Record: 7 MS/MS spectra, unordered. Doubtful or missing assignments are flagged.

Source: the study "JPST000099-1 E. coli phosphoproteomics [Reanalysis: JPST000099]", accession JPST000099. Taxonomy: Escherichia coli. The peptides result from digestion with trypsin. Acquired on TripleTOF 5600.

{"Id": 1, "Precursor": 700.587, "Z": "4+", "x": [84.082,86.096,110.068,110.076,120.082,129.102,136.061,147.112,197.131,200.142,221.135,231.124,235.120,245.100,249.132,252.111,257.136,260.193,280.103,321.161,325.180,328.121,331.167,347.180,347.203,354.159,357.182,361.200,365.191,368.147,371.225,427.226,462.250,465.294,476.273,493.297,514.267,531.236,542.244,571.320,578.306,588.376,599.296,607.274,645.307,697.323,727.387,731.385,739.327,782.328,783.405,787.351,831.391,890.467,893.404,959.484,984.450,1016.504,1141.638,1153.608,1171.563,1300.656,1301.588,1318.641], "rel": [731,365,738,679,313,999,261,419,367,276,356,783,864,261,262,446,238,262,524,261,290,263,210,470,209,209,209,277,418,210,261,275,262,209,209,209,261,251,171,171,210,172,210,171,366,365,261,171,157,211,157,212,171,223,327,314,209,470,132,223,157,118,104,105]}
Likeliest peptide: unidentified

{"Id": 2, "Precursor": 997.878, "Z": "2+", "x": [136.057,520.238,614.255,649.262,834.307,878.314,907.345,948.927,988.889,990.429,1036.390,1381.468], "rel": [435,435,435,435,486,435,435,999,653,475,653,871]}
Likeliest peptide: LGLSY(+79.97)DDDEEEEEDEK
Assignment confidence: 0.65
Alternative assignments: LGLS(+79.97)YDDDEEEEEDEK 0.25
Too few site-determining ions to place the modification firmly.
Fragment matches (best match): 649.26 -> y5 | 907.35 -> y7 | 1036.39 -> y8 | 1381.47 -> y11 | 614.26 -> b5

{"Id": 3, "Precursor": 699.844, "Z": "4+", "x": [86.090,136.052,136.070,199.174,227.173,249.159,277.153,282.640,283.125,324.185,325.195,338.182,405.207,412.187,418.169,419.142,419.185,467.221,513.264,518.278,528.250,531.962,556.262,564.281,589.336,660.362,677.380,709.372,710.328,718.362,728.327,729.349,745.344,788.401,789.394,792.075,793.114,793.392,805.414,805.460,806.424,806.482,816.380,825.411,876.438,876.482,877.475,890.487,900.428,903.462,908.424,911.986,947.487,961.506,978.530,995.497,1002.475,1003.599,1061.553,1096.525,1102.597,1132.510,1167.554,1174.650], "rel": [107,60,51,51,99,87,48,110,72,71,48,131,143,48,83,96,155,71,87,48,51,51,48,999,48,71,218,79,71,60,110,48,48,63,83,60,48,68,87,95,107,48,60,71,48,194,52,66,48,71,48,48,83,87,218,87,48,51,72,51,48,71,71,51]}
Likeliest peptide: LYQPQDATTNPS(+79.97)LILNAAQIPEYR
Assignment confidence: 0.60
Alternative assignments: LYQPQDATT(+79.97)NPSLILNAAQIPEYR 0.15; LYQPQDAT(+79.97)TNPSLILNAAQIPEYR 0.10
Too few site-determining ions to place the modification firmly.
Fragment matches (best match): 338.18 -> y2 | 467.22 -> y3 | 564.28 -> y4 | 282.64 -> y4(2+) | 805.41 -> y6 | 876.44 -> y7 | 947.49 -> y8 | 277.15 -> b2 | 405.21 -> b3 | 745.34 -> b6 | 816.38 -> b7 | 1132.51 -> b10 | 788.40 -> y6-NH3 | 728.33 -> b6-NH3 | 249.16 -> a2

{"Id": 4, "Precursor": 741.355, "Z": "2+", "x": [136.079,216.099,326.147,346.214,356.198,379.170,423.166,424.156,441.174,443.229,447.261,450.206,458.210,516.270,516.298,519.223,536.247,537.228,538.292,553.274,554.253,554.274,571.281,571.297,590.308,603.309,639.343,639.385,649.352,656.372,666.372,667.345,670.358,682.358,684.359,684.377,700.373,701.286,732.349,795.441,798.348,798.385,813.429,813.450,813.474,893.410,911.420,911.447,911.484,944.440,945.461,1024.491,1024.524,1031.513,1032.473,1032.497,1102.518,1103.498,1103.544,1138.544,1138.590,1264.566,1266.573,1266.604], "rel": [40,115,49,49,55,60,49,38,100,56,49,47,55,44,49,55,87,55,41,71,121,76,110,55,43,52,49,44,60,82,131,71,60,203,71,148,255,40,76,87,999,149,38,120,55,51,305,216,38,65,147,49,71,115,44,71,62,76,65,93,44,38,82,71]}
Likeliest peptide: GASQNIIPSS(+79.97)TGAAK
Assignment confidence: 0.70
Alternative assignments: GASQNIIPS(+79.97)STGAAK 0.25; GASQNIIPSST(+79.97)GAAK 0.05
Too few site-determining ions to place the modification firmly.
Fragment matches (best match): 346.21 -> y4 | 447.26 -> y5 | 701.29 -> y7 | 798.35 -> y8 | 911.42 -> y9 | 1024.49 -> y10 | 1138.54 -> y11 | 1266.60 -> y12 | 216.10 -> b3 | 571.28 -> b6 | 684.36 -> b7 | 1264.57 -> b13 | 516.27 -> y6-H3PO4 | 603.31 -> y7-H3PO4 | 700.37 -> y8-H3PO4 | 813.45 -> y9-H3PO4 | 893.41 -> y9-H2O | 326.15 -> b4-H2O | 441.17 -> b5-NH3 | 553.27 -> b6-H2O | 554.25 -> b6-NH3 | 667.35 -> b7-NH3 | 656.37 -> a7 | 732.35 -> precursor-H2O(2+)

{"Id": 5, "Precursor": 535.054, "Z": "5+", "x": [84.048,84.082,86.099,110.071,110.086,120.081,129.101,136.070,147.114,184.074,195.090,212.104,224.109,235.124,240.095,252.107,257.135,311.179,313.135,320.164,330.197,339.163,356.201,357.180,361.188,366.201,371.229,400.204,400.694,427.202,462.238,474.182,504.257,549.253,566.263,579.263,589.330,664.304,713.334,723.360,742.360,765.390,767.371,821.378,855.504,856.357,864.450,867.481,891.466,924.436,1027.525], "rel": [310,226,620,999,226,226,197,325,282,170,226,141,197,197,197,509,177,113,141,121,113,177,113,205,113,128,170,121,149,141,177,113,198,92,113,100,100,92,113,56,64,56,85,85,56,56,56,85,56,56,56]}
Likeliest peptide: HNLPHNSLNFVFHGGS(+79.97)GSTAQEIK
Assignment confidence: 0.35
Alternative assignments: HNLPHNSLNFVFHGGSGS(+79.97)TAQEIK 0.30; HNLPHNSLNFVFHGGSGST(+79.97)AQEIK 0.20
Too few site-determining ions to place the modification firmly.
Fragment matches (best match): 147.11 -> y1 | 252.11 -> b2 | 462.24 -> b4 | 713.33 -> b6 | 357.18 -> b6(2+) | 400.69 -> b7(2+) | 1027.53 -> b9 | 129.10 -> y1-H2O | 371.23 -> y3-H2O | 361.19 -> NFV internal | 84.08 -> imm. K-NH3 | 86.10 -> imm. L/I | 110.07 -> imm. H | 120.08 -> imm. F

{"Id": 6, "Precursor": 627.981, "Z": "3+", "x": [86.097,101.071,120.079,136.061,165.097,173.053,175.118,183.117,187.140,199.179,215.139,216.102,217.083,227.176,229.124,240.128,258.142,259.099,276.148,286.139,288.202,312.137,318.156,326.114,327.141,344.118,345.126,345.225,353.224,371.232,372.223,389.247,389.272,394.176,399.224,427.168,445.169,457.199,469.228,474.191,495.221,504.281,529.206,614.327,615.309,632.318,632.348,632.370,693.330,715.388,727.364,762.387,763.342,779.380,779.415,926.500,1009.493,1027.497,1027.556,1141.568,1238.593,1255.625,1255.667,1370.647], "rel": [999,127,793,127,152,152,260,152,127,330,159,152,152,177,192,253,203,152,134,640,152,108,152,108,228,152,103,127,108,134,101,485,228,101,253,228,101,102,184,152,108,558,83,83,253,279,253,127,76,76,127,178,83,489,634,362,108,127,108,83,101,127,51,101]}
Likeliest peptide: GDIIIDGGNTFFQDTIR
Assignment confidence: 0.99
Explained intensity: 57%
Residues the ladder does not order: G1-D2, N9-F11
Fragment matches: 175.12 -> y1 | 288.20 -> y2 | 389.25 -> y3 | 504.28 -> y4 | 632.35 -> y5 | 779.42 -> y6 | 1141.57 -> y9 | 1255.63 -> y11 | 1370.65 -> y12 | 173.05 -> b2 | 286.14 -> b3 | 399.22 -> b4 | 372.22 -> y3-NH3 | 614.33 -> y5-H2O | 615.31 -> y5-NH3 | 762.39 -> y6-NH3 | 1009.49 -> y8-H2O | 1238.59 -> y11-NH3 | 258.14 -> a3 | 371.23 -> a4 | 199.18 -> II-CO internal | 215.14 -> TI internal | 217.08 -> DT internal | 227.18 -> II internal | 86.10 -> imm. L/I | 101.07 -> imm. Q | 120.08 -> imm. F

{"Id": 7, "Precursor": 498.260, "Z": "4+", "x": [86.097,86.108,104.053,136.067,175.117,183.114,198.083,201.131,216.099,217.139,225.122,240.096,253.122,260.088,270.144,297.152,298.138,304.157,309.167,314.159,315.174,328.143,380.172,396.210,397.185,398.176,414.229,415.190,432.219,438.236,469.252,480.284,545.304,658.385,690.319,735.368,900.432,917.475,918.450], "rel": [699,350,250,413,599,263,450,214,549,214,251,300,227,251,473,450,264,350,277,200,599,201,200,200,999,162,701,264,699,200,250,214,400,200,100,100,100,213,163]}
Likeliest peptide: NTVVIMTSNLGSDLIQER
Assignment confidence: 0.90
Explained intensity: 46%
Residues the ladder does not order: N1-T2, I5-L10, G11-D13
Fragment matches: 175.12 -> y1 | 304.16 -> y2 | 432.22 -> y3 | 545.30 -> y4 | 658.39 -> y5 | 917.48 -> y8 | 216.10 -> b2 | 414.23 -> b4 | 415.19 -> y3-NH3 | 900.43 -> y8-NH3 | 297.15 -> b3-H2O | 298.14 -> b3-NH3 | 260.09 -> GSD internal | 86.10 -> imm. L/I | 104.05 -> imm. M